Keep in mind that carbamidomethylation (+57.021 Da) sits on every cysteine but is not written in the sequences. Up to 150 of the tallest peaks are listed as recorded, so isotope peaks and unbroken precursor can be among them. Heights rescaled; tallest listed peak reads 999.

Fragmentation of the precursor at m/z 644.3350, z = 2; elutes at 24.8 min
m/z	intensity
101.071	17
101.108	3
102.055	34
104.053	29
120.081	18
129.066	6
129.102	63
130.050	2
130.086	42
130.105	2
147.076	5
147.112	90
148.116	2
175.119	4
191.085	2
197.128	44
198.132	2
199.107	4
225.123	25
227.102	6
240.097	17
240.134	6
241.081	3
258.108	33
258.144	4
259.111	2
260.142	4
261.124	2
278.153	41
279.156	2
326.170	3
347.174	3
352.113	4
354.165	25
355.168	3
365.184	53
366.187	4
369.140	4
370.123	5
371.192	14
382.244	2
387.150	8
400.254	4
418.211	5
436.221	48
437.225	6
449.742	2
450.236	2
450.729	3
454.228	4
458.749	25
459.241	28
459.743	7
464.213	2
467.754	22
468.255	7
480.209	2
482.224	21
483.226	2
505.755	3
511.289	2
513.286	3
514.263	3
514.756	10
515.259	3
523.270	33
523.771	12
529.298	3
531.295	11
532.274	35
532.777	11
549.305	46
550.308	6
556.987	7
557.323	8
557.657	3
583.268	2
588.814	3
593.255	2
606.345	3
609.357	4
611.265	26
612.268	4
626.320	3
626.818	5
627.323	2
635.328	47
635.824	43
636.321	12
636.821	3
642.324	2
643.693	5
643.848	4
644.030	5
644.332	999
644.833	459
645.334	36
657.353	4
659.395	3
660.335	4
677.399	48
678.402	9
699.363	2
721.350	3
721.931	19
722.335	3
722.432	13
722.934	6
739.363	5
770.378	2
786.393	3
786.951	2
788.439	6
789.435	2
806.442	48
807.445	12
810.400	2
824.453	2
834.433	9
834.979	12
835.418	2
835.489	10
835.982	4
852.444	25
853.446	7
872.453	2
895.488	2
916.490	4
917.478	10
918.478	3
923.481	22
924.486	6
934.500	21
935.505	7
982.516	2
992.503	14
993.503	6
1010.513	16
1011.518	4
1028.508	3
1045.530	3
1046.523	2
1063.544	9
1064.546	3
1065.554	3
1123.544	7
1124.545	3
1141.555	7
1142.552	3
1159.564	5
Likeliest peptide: [Gln->pyro-Glu]-QIEQEKLASMK
Match confidence: 0.99
Lower-ranked matches: none found
Mods: cyclisation to pyroglutamate on the N-terminus; Mass error: +1.1 ppm; Matched intensity: 92%; Backbone bonds with an ion: 10 of 10; Protein match: Serine/arginine repetitive matrix protein 1 (SRRM1, Q8IYB3); Protein positions: 135-145; Species: Homo sapiens; Measured neutral mass: 1286.655 Da; Order not shown by the fragments: none
Fragment assignments: 101.071 = Imm-Q, 101.108 = Imm-K, 102.055 = Imm-E, 104.053 = Imm-M, 129.102 = y1-H2O, 130.086 = y1-NH3, 130.105 = y1-H2O isotope, 147.112 = y1, 148.116 = y1 isotope, 197.128 = a2, 198.132 = a2 isotope, 225.123 = b2, 240.097 = int(EQ-H2O), 240.134 = int(EK-H2O), 258.108 = int(EQ), 258.144 = int(EK), 259.111 = int(EQ) isotope, 260.142 = y2-H2O, 261.124 = y2-NH3, 278.153 = y2, 279.156 = y2 isotope, 326.170 = a3, 347.174 = y3-H2O, 354.165 = b3, 355.168 = b3 isotope, 365.184 = y3, 366.187 = y3 isotope, 369.140 = int(EQE-H2O), 371.192 = int(IEQ), 387.150 = int(EQE), 400.254 = int(KLAS), 418.211 = y4-H2O, 436.221 = y4, 437.225 = y4 isotope, 454.228 = a4, 458.749 = y8-H2O 2+, 459.241 = y8-NH3 2+, 459.743 = y8-NH3 2+ isotope, 464.213 = b4-H2O, 467.754 = y8 2+, 468.255 = y8 2+ isotope, 482.224 = b4, 483.226 = b4 isotope, 505.755 = b9 2+, 523.270 = y9-H2O 2+, 523.771 = y9-H2O 2+ isotope, 531.295 = y5-H2O, 532.274 = y9 2+, 532.777 = y9 2+ isotope, 549.305 = y5, 550.308 = y5 isotope, 583.268 = a5, 588.814 = y10 2+, 593.255 = b5-H2O, 611.265 = b5, 612.268 = b5 isotope, 635.328 = precursor-H2O 2+, 635.824 = precursor-H2O 2+ isotope, 636.321 = precursor-H2O 2+ 2nd isotope, 636.821 = precursor-H2O 2+ 3rd isotope, 644.332 = precursor 2+, 644.833 = precursor 2+ isotope, 645.334 = precursor 2+ 2nd isotope, 659.395 = y6-H2O, 677.399 = y6, 678.402 = y6 isotope, 721.350 = b6-H2O, 722.335 = b6-NH3, 739.363 = b6, 788.439 = y7-H2O, 806.442 = y7, 807.445 = y7 isotope, 824.453 = a7, 834.433 = b7-H2O, 835.418 = b7-NH3, 852.444 = b7, 853.446 = b7 isotope, 895.488 = a8, 916.490 = y8-H2O, 917.478 = y8-NH3, 918.478 = y8-NH3 isotope, 923.481 = b8, 924.486 = b8 isotope, 934.500 = y8, 935.505 = y8 isotope, 982.516 = a9, 992.503 = b9-H2O, 993.503 = b9-H2O isotope, 1010.513 = b9, 1011.518 = b9 isotope, 1045.530 = y9-H2O, 1063.544 = y9, 1064.546 = y9 isotope, 1065.554 = y9 2nd isotope, 1123.544 = b10-H2O, 1124.545 = b10-H2O isotope, 1141.555 = b10, 1142.552 = b10 isotope

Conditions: Species of origin: Homo sapiens. Recorded for this sample: strain: HEK293T; material: cells. Proteolysis was carried out with trypsin. MS2 fragmentation method: HCD.